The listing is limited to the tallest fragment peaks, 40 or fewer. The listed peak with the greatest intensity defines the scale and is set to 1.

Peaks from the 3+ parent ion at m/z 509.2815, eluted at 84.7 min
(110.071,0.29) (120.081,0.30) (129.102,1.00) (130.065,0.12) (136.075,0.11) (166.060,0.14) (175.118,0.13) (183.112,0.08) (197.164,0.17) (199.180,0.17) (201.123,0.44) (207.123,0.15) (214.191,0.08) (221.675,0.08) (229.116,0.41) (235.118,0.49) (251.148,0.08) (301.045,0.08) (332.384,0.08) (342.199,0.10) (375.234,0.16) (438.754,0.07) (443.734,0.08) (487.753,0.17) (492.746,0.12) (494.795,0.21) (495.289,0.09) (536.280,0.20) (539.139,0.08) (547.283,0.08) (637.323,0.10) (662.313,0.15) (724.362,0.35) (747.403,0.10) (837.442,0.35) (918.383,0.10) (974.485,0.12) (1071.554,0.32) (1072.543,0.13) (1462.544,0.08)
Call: IDLLPHLSFDVTR (confidence 0.99)
Modifications: none; Molecular formula: C70H112N18O20; Calculated monoisotopic mass: 1524.8300 Da; Mass error: -4.8 ppm; Share of listed intensity explained: 53%; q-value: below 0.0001; Organism: Nitrospira moscoviensis; Stretches of unproven order: I1-D2, F9-D10, V11-T12
Ions assigned:
(110.071,0.29)[Imm-H] (120.081,0.30)[Imm-F] (129.102,1.00)[unknown] (130.065,0.12)[unknown] (136.075,0.11)[unknown] (166.060,0.14)[unknown] (175.118,0.13)[y1] (183.112,0.08)[unknown] (197.164,0.17)[unknown] (199.180,0.17)[unknown] (201.123,0.44)[a2] (207.123,0.15)[internal-PH-CO] (214.191,0.08)[unknown] (221.675,0.08)[unknown] (229.116,0.41)[b2] (235.118,0.49)[internal-PH] (251.148,0.08)[internal-HL] (301.045,0.08)[unknown] (332.384,0.08)[unknown] (342.199,0.10)[b3] (375.234,0.16)[y3] (438.754,0.07)[unknown] (443.734,0.08)[unknown] (487.753,0.17)[y8 2+] (492.746,0.12)[unknown] (494.795,0.21)[unknown] (495.289,0.09)[unknown] (536.280,0.20)[y9 2+] (539.139,0.08)[unknown] (547.283,0.08)[unknown] (637.323,0.10)[y5] (662.313,0.15)[unknown] (724.362,0.35)[y6] (747.403,0.10)[unknown] (837.442,0.35)[y7] (918.383,0.10)[unknown] (974.485,0.12)[unknown] (1071.554,0.32)[y9] (1072.543,0.13)[unknown] (1462.544,0.08)[unknown]

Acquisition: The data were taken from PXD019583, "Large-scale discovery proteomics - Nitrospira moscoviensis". The analysed material came from Nitrospira moscoviensis. The protease here was trypsin. Spectra from Q Exactive.